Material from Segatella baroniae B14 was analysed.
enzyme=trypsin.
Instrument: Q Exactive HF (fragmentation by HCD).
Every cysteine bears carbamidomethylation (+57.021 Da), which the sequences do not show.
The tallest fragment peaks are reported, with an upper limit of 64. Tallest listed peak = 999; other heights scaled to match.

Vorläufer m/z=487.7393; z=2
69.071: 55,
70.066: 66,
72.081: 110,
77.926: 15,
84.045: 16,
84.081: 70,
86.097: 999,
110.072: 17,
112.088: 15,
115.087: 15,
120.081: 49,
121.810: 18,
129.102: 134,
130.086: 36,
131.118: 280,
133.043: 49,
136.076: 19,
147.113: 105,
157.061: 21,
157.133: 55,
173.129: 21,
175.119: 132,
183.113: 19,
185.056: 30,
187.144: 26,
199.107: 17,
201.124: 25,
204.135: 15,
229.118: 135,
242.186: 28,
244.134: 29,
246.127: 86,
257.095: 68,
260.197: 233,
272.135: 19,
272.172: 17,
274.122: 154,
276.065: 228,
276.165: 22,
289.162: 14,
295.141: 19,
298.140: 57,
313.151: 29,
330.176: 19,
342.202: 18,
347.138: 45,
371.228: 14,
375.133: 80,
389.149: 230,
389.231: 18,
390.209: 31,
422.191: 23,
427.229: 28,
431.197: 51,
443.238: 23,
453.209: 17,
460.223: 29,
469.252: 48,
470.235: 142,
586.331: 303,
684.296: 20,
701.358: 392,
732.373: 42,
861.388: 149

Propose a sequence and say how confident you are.
ICDVPTNR, probability 99%

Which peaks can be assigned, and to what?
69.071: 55 none,
70.066: 66 imm. P,
72.081: 110 imm. V,
77.926: 15 none,
84.045: 16 none,
84.081: 70 none,
86.097: 999 imm. L/I,
110.072: 17 none,
112.088: 15 imm. R-NH3,
115.087: 15 none,
120.081: 49 none,
121.810: 18 none,
129.102: 134 none,
130.086: 36 none,
131.118: 280 none,
133.043: 49 imm. C(cam),
136.076: 19 none,
147.113: 105 none,
157.061: 21 none,
157.133: 55 none,
173.129: 21 none,
175.119: 132 y1,
183.113: 19 none,
185.056: 30 none,
187.144: 26 none,
199.107: 17 int(PT),
201.124: 25 none,
204.135: 15 none,
229.118: 135 none,
242.186: 28 none,
244.134: 29 y4(2+),
246.127: 86 a2,
257.095: 68 none,
260.197: 233 none,
272.135: 19 y2-NH3,
272.172: 17 none,
274.122: 154 b2,
276.065: 228 int(CD),
276.165: 22 none,
289.162: 14 y2,
295.141: 19 int(PTN-H2O),
298.140: 57 none,
313.151: 29 int(PTN),
330.176: 19 none,
342.202: 18 none,
347.138: 45 none,
371.228: 14 none,
375.133: 80 int(CDV),
389.149: 230 b3,
389.231: 18 none,
390.209: 31 y3,
422.191: 23 y7-H2O(2+),
427.229: 28 none,
431.197: 51 y7(2+),
443.238: 23 none,
453.209: 17 none,
460.223: 29 none,
469.252: 48 y4-H2O,
470.235: 142 y4-NH3,
586.331: 303 y5,
684.296: 20 none,
701.358: 392 y6,
732.373: 42 none,
861.388: 149 y7

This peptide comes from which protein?
Peptidase, M16 family (PBR_1208, D8DZ96), residues 124 to 131.